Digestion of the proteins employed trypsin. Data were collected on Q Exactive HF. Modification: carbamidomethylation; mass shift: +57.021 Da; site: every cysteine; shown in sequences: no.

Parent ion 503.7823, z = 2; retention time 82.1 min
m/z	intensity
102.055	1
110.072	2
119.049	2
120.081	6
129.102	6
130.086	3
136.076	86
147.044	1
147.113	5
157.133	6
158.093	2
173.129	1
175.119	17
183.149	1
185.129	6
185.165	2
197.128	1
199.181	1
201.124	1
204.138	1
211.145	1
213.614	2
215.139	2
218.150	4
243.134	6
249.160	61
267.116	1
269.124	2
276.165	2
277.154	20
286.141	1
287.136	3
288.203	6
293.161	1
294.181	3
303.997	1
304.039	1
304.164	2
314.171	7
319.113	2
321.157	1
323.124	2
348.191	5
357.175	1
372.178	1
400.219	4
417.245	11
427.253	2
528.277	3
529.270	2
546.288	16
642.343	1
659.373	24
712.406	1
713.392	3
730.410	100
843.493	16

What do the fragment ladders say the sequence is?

The precursor ion at m/z 503.7823 carries charge 2+, so its neutral mass is 1005.550 Da.

y ladder (C-terminus first), start = water + proton (19.018):
y1 175.119: +156.101 = R
y2 304.164: +129.045 = E
y3 417.245: +113.081 = L/I
y4 546.288: +129.043 = E
y5 659.373: +113.085 = L/I
y6 730.410: +71.037 = A
y7 843.493: +113.083 = L/I
Taking the last y ion from MH+ leaves 163.06 = Y

b-ion ladder, read starting at the N-terminus, from a single proton (1.007):
b2 277.154: +276.147 = possibly L/I + Y
b3 348.191: +71.037 = A

Matched to YLALELER, 1005.549 Da calc. Caveat: nothing in these steps tells L from I.

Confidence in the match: 99%
Peak labels:
y6: 730.410
Y immonium: 136.076
a2: 249.160
y5: 659.373
b2: 277.154
y1: 175.119
y4: 546.288
y7: 843.493
y3: 417.245
int ALE: 314.171
int LA: 185.129
int LA-CO: 157.133
int LE: 243.134
b3: 348.191
y3-NH3: 400.219
y2-NH3: 287.136
y4-H2O: 528.277
y1-NH3: 158.093
int LE-CO: 215.139
y2: 304.164
int LALE: 427.253
y5-NH3: 642.343
int ELE: 372.178
y6-H2O: 712.406
E immonium: 102.055